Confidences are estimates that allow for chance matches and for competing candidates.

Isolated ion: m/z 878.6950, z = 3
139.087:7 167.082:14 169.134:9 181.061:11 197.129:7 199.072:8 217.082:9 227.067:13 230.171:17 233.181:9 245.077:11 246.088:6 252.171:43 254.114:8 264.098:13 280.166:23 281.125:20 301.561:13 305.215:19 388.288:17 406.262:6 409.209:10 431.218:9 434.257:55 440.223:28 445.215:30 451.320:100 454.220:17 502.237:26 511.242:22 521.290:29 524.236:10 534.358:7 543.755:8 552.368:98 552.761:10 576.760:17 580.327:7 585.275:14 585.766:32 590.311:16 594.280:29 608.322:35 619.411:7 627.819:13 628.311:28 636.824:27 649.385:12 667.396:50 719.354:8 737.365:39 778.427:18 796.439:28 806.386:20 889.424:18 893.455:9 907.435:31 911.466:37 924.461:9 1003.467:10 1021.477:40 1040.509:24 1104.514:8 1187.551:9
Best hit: [+304.2071]-ESSES[+79.9663]TNT[+79.9663]T[+79.9663]IEDEDTK[+304.2071] - tentative; [+304.2071]-ESSEST[+79.9663]NT[+79.9663]T[+79.9663]IEDEDTK[+304.2071] - tentative
The fragments leave the site open.
Organism: Mus musculus
Measured neutral mass: 2633.063 Da
Peak labels (first sequence): 451.320 [y(1)] | 552.368 [y(2)] | 434.257 [b(1)] | 667.396 [y(3)] | 1021.477 [b(7)-H3PO4] | 737.365 [b(4)] | 911.466 [y(5)] | 608.322 [b(3)] | 907.435 [b(6)-H3PO4] | 521.290 [b(2)] | 796.439 [y(4)] | 1040.509 [y(6)] | 806.386 [b(5)-H3PO4] | 305.215 [intact tag] | 778.427 [y(4)-H2O] | 590.311 [b(3)-H2O] | 227.067 [internal ED-H2O] | 649.385 [y(3)-H2O] | 245.077 [internal ED] | 217.082 [internal SE] | 893.455 [y(5)-H2O] | 719.354 [b(4)-H2O] | 199.072 [internal SE-H2O] | 534.358 [y(2)-H2O] | 580.327 [a(3)] | 406.262 [a(1)]

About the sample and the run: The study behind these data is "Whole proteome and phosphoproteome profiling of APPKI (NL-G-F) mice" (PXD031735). The biological material was derived from Mus musculus. Experimental condition: material: brain. Cleaved with trypsin. Fragmentation: HCD; instrument: Q Exactive HF.